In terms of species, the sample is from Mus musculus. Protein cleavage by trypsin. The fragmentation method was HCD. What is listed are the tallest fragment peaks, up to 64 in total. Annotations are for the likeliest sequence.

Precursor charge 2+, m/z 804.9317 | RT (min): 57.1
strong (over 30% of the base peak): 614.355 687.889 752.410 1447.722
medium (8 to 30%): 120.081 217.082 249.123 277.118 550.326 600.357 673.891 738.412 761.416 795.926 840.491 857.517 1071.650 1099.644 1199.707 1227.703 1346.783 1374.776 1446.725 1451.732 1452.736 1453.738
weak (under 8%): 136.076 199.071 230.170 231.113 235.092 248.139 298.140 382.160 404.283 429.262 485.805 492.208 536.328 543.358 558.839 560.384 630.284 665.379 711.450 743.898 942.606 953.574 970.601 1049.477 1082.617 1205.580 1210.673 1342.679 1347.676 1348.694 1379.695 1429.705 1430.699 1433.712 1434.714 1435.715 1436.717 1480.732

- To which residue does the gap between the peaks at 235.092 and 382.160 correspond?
  Difference 147.068, in line with phenylalanine (F) (residue mass 147.068).

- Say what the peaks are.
  235.092 [y2 +ES]; 382.160 [y3 +F]; 1049.477 [y9]; 1205.580 [y10 +R]; 404.283 [b1 +(+304.21)-V]; 560.384 [b2 +R]; 857.517 [b5 +PAE]; 429.262 [b5^2+]; 970.601 [b6 +L]; 485.805 [b6^2+]; 1099.644 [b7 +E]; 550.326 [b7^2+]; 1227.703 [b8 +Q]; 614.355 [b8^2+]; 1374.776 [b9 +F]; 687.889 [b9^2+]; 752.410 [b10^2+ +E]; 217.082 [y2-18]; 492.208 [y4-18]; 543.358 [b2-17]; 711.450 [b4-17]; 840.491 [b5-17]; 953.574 [b6-17]; 1082.617 [b7-17]; 1210.673 [b8-17]; 743.898 [b10-17^2+]; 942.606 [a6]; 1071.650 [a7]; 1199.707 [a8]; 1346.783 [a9]; 795.926 [parent-18^2+]; 249.123 [int. FE-28]; 277.118 [int. FE]; 298.140 [int. PAE]; 120.081 [F immonium]

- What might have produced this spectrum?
  (+304.21)-VRPAELEQFES
Estimated confidence: 99%

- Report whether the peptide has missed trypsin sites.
  No, none.

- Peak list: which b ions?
  b1, b2, b5, b6, b7, b8, b9 and b10.

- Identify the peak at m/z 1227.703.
  The peak at m/z 1227.703 is the ion b8, which here means the first 8 residues (VRPAELEQ), charge 1+.

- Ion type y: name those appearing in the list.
  y2, y3, y9 and y10.